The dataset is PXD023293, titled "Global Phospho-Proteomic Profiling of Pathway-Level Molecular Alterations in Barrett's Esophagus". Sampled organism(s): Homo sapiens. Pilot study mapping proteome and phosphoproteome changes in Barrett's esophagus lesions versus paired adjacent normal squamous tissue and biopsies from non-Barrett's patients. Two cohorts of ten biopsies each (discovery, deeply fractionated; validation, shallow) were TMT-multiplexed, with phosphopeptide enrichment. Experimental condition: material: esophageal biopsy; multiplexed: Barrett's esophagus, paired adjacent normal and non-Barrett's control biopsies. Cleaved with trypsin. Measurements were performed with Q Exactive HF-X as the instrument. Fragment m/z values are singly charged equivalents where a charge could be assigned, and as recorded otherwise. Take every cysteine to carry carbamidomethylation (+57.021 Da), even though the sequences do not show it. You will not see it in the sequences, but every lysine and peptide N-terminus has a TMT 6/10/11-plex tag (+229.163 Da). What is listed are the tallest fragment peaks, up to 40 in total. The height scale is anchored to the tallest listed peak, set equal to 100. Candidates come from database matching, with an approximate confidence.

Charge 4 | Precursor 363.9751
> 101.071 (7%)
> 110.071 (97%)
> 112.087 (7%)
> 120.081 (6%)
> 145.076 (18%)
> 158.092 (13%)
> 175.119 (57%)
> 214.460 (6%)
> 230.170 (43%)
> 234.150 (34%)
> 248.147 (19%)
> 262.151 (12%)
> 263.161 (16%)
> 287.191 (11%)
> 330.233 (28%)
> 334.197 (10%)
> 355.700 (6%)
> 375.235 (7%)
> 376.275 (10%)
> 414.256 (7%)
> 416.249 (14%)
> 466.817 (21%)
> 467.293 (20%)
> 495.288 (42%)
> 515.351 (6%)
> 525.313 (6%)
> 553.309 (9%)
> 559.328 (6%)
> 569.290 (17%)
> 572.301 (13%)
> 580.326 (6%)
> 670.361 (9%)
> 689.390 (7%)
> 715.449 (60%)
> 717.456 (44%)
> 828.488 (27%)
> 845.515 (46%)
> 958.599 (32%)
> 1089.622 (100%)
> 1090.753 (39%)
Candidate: GAHLQGGAKR
Certainty: near certain
Modifications: only the fixed ones | Bond coverage: 5 of 9 | From protein: Glyceraldehyde-3-phosphate dehydrogenase (GAPDH, P04406) | Protein's organism: Homo sapiens | Measured neutral mass: 1451.871 Da | Residues whose order the peaks leave open: A2-H3, G6-K9
What each peak is:
- y1, 175.119
- y5, 717.456
- y6, 845.515
- y7, 958.599
- b1, 287.191
- b3, 495.288
- b3^2, 248.147
- y1-NH3, 158.092
- y2-NH3, 515.351
- y6-NH3, 828.488
- a2, 330.233
- a3, 467.293
- immonium Q, 101.071
- immonium H, 110.071
- immonium R-NH3, 112.087
- tag ion, 230.170